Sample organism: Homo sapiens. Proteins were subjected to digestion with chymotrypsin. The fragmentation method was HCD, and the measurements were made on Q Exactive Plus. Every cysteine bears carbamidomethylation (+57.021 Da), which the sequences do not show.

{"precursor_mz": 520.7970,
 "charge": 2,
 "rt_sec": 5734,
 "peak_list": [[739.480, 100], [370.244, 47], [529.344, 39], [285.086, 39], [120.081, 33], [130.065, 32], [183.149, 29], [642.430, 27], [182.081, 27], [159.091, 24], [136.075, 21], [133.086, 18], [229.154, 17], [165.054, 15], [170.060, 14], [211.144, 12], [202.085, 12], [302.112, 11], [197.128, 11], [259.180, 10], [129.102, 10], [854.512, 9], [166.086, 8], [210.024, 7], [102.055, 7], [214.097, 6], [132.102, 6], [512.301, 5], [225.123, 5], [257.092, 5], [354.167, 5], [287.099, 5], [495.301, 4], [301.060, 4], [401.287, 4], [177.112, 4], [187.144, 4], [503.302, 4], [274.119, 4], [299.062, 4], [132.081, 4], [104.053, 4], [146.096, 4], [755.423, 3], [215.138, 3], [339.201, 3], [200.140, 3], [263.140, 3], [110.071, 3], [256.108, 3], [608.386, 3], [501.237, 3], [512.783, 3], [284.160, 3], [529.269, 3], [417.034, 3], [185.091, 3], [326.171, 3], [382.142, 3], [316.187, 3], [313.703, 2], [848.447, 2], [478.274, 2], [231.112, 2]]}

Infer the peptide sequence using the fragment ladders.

With m/z 520.7970 and charge 2+, the precursor has a neutral mass of 1039.579 Da.

For the y series, read from the C-terminus and start from water plus a proton (19.018):
y1 132.102: +113.084 = L/I
y3 401.287: +269.185 = a mass that would fit L/I + R
y4 529.344: +128.057 = Q
y5 642.430: +113.086 = L/I
y6 739.480: +97.050 = P
y7 854.512: +115.032 = D
Delta (MH+ - last y): 186.07 = W

So far the sequence reads WDPLQ(269.185 Da)L, with masses in place of the unread parts. Leu and Ile weigh the same, so both are written L.

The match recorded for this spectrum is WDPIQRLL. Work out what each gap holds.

- RL: calculated 269.185, observed 269.185
Total: 1039.581 Da calculated, 1039.579 Da from the precursor.

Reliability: almost certain, 99%
Identified fragments:
  132.10 y1
  401.29 y3
  529.34 y4
  642.43 y5
  739.48 y6
  370.24 y6^2
  854.51 y7
  302.11 b2
  274.12 a2
  326.17 internal DPI
  339.20 internal PIQ
  495.30 internal PIQR
  608.39 internal PIQRL
  159.09 imm(W)